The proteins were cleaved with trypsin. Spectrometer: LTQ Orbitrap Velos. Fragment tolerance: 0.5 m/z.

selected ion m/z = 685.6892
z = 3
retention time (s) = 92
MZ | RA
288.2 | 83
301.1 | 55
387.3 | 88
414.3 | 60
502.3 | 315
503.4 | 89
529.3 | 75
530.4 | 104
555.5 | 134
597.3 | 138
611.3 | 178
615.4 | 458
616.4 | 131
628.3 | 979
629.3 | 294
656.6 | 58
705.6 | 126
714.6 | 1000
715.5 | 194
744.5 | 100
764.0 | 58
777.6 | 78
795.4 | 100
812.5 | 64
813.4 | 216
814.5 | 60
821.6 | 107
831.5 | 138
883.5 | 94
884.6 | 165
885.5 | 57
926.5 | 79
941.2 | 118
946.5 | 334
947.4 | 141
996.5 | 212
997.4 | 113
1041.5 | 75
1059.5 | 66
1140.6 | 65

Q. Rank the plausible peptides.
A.
#1 ANDIDVPSALIDSEIDVLR (confidence 0.99)

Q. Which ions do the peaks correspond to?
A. 288.2 y2 +LR | 387.3 y3 +V | 502.3 y4 +D | 615.4 y5 +I | 744.5 y6 +E | 831.5 y7 +S | 946.5 y8 +D | 1059.5 y9 +I | 530.4 y9²⁺ | 714.6 y13²⁺ | 764.0 y14²⁺ +V | 821.6 y15²⁺ +D | 301.1 b3 +AND | 414.3 b4 +I | 529.3 b5 +D | 628.3 b6 +V | 883.5 b9 +PSA | 996.5 b10 +L | 555.5 b11²⁺ +I | 656.6 b13²⁺ +DS | 777.6 b15²⁺ +EI | 884.6 b17²⁺ +DV | 941.2 b18²⁺ +L | 597.3 y5-H2O | 1041.5 y9-H2O | 705.6 y13-H2O²⁺ | 926.5 y17-H2O²⁺ | 611.3 b6-NH3 | 795.4 b8-NH3 | 813.4 y7-H2O or y15-NH3²⁺ | 503.4 y4 M+1 | 616.4 y5 M+1 | 629.3 b6 M+1 | 947.4 y8 M+1 | 997.4 b10 M+1

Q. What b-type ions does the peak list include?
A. b3, b4, b5, b6, b9, b10, b11, b13, b15, b17 and b18.

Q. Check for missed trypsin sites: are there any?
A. No, none.

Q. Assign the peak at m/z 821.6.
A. m/z 821.6 is labelled y15²⁺, which refers to the last 15 residues (DVPSALIDSEIDVLR), charge 2+.

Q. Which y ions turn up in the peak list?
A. y2, y3, y4, y5, y6, y7, y8, y9, y13, y14 and y15.